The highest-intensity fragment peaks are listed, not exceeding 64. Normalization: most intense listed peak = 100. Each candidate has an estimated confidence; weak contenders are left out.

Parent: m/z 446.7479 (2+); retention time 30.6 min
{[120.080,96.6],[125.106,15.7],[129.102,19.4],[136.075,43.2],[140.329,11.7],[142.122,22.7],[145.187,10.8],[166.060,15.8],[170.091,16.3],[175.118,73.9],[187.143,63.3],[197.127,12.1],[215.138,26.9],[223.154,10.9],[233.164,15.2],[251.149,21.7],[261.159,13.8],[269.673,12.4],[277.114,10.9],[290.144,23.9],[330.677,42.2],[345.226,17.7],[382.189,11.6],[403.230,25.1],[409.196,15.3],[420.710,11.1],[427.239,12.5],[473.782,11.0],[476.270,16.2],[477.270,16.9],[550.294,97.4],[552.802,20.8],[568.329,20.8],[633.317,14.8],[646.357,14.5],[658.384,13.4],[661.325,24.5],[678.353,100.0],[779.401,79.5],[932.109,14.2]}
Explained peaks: {"F immonium": 120.080, "y1": 175.118, "a2": 187.143, "b2-H2O": 197.127, "b2": 215.138, "FL-CO internal": 233.164, "FL internal": 261.159, "y2": 290.144, "y5-H2O 2+": 330.677, "y3": 403.230, "y4": 550.294, "y5-NH3": 661.325, "y5": 678.353, "y6": 779.401}
Putative IDs:
1. LTQFLDR (confidence 99%)
Elemental formula: C40H65N11O12
Calculated monoisotopic mass: 891.4814 Da
Precursor mass error: -0.2 ppm
Explained intensity: 62%
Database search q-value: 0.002
Protein match: Calcium/calmodulin-dependent protein kinase type II (unc-43, O62305)
Position in protein: 672-678
Precursor neutral mass: 891.481 Da
Order taken from the database: none

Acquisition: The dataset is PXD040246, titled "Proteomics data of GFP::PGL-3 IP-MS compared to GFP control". The sample was taken from Caenorhabditis elegans. Experimental condition: material: embryos; treatment: heat stress (26 °C); extract: GFP-Trap immunoprecipitation. The protease here was trypsin. Which instrument and fragmentation? Orbitrap Exploris 480 and HCD.